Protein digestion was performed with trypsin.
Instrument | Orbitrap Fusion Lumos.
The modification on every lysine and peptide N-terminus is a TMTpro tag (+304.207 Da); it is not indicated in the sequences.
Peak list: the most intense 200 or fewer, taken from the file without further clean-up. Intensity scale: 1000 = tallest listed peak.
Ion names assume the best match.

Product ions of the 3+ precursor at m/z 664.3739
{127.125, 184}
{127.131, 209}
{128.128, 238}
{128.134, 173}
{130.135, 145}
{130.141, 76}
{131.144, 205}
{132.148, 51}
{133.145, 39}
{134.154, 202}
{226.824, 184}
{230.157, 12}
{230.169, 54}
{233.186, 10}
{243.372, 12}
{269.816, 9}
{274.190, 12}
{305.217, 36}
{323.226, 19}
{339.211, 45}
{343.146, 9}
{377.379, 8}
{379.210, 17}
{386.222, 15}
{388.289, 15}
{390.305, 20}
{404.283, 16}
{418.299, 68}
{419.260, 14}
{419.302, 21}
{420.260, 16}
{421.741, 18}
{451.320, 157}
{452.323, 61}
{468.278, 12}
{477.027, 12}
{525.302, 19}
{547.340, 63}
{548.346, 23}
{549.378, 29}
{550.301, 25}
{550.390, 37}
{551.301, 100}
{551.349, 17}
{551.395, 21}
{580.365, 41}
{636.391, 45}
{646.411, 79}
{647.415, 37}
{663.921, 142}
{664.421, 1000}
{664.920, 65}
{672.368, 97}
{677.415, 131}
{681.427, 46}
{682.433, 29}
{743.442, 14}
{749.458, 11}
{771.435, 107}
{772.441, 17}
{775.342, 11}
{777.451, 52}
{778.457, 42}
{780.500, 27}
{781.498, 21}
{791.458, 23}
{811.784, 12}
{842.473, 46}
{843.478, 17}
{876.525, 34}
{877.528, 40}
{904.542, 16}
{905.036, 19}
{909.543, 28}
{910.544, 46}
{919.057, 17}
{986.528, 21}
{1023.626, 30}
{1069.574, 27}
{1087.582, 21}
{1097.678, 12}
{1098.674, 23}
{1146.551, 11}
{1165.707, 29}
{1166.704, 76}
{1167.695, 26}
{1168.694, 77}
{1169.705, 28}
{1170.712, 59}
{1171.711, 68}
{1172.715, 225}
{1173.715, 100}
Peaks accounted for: 451.32 y1 +K, 580.37 y2 +Q(deam), 677.42 y3 +P, 339.21 y3^2, 791.46 y4 +N, 904.54 y5 +L, 468.28 b1 +Y, 525.30 b2 +G, 672.37 b3 +F, 771.44 b4 +V, 842.47 b5 +A, 986.53 b7 +SG, 1087.58 b8 +T, 1069.57 b8-18, 743.44 a4, 305.22 whole tag, 127.13 tag reporter, 127.13 tag reporter, 128.13 tag reporter, 128.13 tag reporter, 130.14 tag reporter, 130.14 tag reporter, 131.14 tag reporter, 132.15 tag reporter, 133.15 tag reporter, 134.15 tag reporter, 452.32 y1 iso1, 772.44 b4 iso1, 843.48 b5 iso1
Assignment: YGFVASGTLNPQ(deam)K (near certain)
Elemental formula: C79[13C]14H145N17[15N]4O26; Calculated monoisotopic mass: 1990.1021 Da; Mass error: -1.1 ppm; Bond coverage: 11 of 12; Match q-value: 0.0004